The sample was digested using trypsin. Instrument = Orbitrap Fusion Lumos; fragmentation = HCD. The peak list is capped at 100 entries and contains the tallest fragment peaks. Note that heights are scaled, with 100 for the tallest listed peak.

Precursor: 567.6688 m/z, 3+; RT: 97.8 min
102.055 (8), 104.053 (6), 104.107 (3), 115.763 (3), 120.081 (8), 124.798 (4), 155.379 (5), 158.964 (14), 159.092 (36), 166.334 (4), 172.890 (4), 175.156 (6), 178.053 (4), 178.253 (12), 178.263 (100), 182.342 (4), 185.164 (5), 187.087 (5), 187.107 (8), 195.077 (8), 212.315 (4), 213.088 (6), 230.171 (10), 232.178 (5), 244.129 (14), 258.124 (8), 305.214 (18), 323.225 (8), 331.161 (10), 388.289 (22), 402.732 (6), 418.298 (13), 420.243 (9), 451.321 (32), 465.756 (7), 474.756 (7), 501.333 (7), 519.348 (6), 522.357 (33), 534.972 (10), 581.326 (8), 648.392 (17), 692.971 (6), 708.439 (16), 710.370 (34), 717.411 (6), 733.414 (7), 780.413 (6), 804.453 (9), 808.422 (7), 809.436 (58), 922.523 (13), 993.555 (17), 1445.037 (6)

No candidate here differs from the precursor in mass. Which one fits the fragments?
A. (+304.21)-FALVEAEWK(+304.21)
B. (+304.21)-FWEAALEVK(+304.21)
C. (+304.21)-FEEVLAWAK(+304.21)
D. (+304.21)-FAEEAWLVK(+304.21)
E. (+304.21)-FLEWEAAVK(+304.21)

C, namely (+304.21)-FEEVLAWAK(+304.21). Ion types: b and y; matched: 1 for A, 1 for B, 8 for C, 1 for D and 1 for E.

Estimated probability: 99%
Annotated peaks:
451.321	y1
522.357	y2
708.439	y3
581.326	b2
710.370	b3
809.436	b4
922.523	b5
993.555	b6
102.055	immonium E
120.081	immonium F
159.092	immonium W
305.214	whole tag